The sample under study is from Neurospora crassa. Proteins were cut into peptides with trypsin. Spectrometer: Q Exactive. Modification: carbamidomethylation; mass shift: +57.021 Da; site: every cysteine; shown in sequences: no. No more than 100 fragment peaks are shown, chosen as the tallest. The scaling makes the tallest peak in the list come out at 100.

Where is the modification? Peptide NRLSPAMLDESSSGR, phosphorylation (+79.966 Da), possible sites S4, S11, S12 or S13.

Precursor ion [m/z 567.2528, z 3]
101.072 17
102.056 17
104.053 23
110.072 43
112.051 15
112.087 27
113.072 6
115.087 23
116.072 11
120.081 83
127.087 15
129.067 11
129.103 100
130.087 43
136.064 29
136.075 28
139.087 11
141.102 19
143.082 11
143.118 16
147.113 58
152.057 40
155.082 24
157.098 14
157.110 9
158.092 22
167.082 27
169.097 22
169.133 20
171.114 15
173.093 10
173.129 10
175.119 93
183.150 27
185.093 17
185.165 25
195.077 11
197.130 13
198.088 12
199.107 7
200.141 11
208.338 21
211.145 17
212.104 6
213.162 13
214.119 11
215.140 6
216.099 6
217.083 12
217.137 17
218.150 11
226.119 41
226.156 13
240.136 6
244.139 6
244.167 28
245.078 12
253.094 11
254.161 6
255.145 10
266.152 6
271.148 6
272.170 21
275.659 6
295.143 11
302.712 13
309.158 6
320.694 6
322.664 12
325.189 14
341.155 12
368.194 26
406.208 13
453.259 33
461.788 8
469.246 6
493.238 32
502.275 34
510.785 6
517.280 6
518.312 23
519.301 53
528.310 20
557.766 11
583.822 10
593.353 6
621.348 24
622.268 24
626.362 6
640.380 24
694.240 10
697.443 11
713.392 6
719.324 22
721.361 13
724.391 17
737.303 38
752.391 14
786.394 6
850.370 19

Compatible with y5 at 493.238, y6 at 622.268 and y7 at 737.303: S4. Not compatible: S11. Ion(s) y5 at 493.238, y6 at 622.268 and y7 at 737.303: match for S4, no match for S12. With the modification on S4 there is a fit to y5 at 493.238, y6 at 622.268 and y7 at 737.303; with it on S13 there is not. The modification sits at S4, so the peptide is NRLS[Phospho]PAMLDESSSGR.

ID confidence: 0.99
Fragment assignments: 175.119 [y1] | 406.208 [y4] | 493.238 [y5] | 622.268 [y6] | 737.303 [y7] | 271.148 [b2] | 719.324 [b6] | 850.370 [b7] | 157.110 [y1-H2O] | 158.092 [y1-NH3] | 453.259 [b4-H3PO4] | 275.659 [b5-H3PO4 2+] | 621.348 [b6-H3PO4] | 752.391 [b7-H3PO4] | 102.056 [immonium E] | 104.053 [immonium M] | 112.087 [immonium R-NH3]